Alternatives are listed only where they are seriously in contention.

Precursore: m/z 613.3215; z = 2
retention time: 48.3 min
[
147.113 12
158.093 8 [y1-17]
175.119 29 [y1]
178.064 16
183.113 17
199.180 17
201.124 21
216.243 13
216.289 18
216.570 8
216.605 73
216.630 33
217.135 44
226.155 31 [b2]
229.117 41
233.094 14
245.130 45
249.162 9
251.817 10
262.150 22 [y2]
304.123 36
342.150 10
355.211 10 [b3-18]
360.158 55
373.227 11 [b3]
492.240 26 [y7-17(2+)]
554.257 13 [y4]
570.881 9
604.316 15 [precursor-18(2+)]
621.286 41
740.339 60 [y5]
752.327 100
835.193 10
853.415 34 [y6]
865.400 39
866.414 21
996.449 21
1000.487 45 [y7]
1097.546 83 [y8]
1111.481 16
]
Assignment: KPFIWEYSR
Conf.: 99%
Modified residues: none | Molecular formula: C60H84N14O14 | Intensity explained: 34% | Cleavages seen: 7 of 8 | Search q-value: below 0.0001 | Species: Bos taurus | Precursor neutral mass: 1224.628 Da
Looks chimeric with: LDMLMETESR/2 at m/z 612.78, with 229.12 [b2]; 360.16 [b3]; 621.29 [y5]; 752.33 [y6]; 996.45 [y8]; 1111.48 [y9]

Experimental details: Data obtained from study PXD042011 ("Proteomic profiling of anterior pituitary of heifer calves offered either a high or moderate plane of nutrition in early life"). The sample comes from Bos taurus. The sample: material: anterior pituitary; time: 21 weeks of age. enzyme=trypsin. Instrument: Q Exactive HF; fragmentation: HCD.